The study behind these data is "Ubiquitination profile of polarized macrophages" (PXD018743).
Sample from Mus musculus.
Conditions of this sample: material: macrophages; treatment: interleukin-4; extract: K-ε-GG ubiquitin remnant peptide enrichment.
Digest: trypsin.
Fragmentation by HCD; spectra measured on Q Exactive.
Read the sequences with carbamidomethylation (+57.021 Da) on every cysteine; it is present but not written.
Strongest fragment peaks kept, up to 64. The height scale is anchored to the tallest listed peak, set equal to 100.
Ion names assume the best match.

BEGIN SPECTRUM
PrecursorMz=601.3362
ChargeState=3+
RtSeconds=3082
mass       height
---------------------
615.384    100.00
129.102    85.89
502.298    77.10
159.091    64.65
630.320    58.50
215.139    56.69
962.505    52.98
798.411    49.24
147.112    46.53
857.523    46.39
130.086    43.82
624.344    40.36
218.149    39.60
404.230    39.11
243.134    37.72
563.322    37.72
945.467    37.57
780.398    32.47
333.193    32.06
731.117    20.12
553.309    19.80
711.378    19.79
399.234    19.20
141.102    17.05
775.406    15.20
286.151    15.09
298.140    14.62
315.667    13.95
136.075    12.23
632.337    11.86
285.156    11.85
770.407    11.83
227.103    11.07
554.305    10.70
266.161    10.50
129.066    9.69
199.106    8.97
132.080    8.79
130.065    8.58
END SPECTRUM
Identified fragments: 129.066: int GA, 129.102: y1-H2O+, 130.086: y1-NH3+, 147.112: y1+, 218.149: y2+, 285.156: int LGN, 286.151: b2+, 399.234: b3+, 502.298: y5+, 553.309: b5+, 615.384: y6+, 624.344: b6+, 711.378: b7+, 780.398: b8-H2O+, 798.411: b8+, 857.523: y7+, 945.467: b9+
Rank 1: ERIPGASSFK[+114.0429]LGNLAK
Confidence: 99%
Calculated monoisotopic mass: 1800.9846 Da
Mass error: +1.2 ppm
Bonds covered: 11 of 15
Measured neutral mass: 1800.987 Da